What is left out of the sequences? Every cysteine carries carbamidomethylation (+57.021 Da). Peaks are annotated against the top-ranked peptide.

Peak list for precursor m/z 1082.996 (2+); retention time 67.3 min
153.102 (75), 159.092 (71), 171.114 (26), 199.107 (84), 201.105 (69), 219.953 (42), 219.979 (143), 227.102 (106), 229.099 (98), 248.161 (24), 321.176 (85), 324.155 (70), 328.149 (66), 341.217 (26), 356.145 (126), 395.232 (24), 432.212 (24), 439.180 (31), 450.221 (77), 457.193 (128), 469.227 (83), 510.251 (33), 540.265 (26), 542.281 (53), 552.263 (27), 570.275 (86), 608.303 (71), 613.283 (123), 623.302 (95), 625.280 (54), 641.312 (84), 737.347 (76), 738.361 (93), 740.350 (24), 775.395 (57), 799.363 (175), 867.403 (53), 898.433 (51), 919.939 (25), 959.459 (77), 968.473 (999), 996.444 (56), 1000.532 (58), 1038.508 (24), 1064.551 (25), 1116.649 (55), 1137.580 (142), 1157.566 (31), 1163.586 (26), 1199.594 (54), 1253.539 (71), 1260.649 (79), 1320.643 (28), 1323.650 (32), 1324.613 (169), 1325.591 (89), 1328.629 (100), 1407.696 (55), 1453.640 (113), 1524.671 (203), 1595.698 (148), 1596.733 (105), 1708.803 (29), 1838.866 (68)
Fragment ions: y(13) = 1524.671, y(11) = 1324.613, y(14) = 1595.698, b(4) = 457.193, internal PEE = 356.145, y(12) = 1453.640, b(6)-H2O = 623.302, y(6) = 738.361, b(5) = 570.275, b(6) = 641.312, b(2) = 199.107, internal PEEL = 469.227, y(10) = 1253.539, b(3) = 328.149, y(8) = 996.444, y(5) = 625.280, y(7) = 867.403, a(5) = 542.281, y(4) = 510.251, b(4)-H2O = 439.180, y(15) = 1708.803, b(5)-H2O = 552.263, internal PEELA = 540.265, a(2) = 171.114, y(3) = 395.232, y(2) = 248.161
Ranked matches:
1) TPEELAAEAEQEELDDFTK - 0.99
Modified residues: none
Calculated monoisotopic mass: 2163.9696 Da
Share of listed intensity explained: 36%
Order not fixed by the main ion series: T1-P2, E10-Q11, T18-K19

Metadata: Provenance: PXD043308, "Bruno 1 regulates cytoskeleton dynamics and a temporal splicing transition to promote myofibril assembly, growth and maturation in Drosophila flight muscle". The sample under study is from Drosophila melanogaster. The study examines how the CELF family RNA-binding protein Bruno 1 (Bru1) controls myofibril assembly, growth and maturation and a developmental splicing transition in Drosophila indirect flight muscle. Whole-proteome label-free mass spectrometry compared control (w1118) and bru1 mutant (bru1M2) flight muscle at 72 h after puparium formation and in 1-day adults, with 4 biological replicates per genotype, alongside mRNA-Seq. The proteins had been digested by trypsin. How were the spectra acquired? On Q Exactive HF, using HCD.